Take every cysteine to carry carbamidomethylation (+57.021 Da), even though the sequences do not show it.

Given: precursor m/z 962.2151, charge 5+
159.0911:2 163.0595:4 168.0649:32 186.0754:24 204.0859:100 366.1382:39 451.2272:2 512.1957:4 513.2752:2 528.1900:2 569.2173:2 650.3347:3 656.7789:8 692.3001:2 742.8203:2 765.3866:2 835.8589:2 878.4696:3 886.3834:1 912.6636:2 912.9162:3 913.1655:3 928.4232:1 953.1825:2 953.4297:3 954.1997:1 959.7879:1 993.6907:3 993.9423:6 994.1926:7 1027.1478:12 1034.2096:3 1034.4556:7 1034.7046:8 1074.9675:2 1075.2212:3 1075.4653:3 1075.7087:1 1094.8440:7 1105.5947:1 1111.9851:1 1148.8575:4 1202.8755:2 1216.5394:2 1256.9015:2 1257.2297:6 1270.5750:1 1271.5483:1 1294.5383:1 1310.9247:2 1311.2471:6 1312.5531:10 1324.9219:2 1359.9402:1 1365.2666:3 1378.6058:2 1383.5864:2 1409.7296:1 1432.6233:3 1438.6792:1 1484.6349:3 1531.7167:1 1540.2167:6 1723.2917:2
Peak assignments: y5 513.2752, y6 +H 650.3347, y8 +YD 928.4232, y12 1312.5531, y12++ 656.7789, y13 +A 1383.5864, y13++ 692.3001, y14 +T 1484.6349, y14++ 742.8203, y15++ +W 835.8589, y16++ +T 886.3834, b4 451.2272, b8 765.3866, b9 +I 878.4696, b11 +NL 1105.5947, y12-H2O 1294.5383, oxonium HexNAc-2H2O 168.0649, oxonium HexNAc-H2O 186.0754, oxonium HexNAc 204.0859, oxonium HexHexNAc 366.1382, oxonium HexHexNAcFuc 512.1957, oxonium Hex2HexNAc 528.1900, Y1+++ 1027.1478, Y2+++ 1094.8440, Y3+++ 1148.8575, Y4+++ 1202.8755, Y5+++ 1256.9015, Y0++ 1438.6792, Y1++ 1540.2167, immonium W 159.0911, Y5+++ iso1 1257.2297
Proposed peptides:
1. AEIHGGSLIN[Glycan:HexNAc4Hex6Fuc1]LTWTAPGDDYDHGTAHK, highly likely, 90%
PTMs: an N-glycan of composition HexNAc4Hex6Fuc1 on N10 | Molecular formula: C200H308N40O96 | Bond coverage: 11 of 26 | Residues whose order the peaks leave open: A1-H4, G5-L8, N10-L11, P16-D19, Y20-D21, G23-K27

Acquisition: Proteins were subjected to digestion with trypsin. Which fragmentation method? HCD.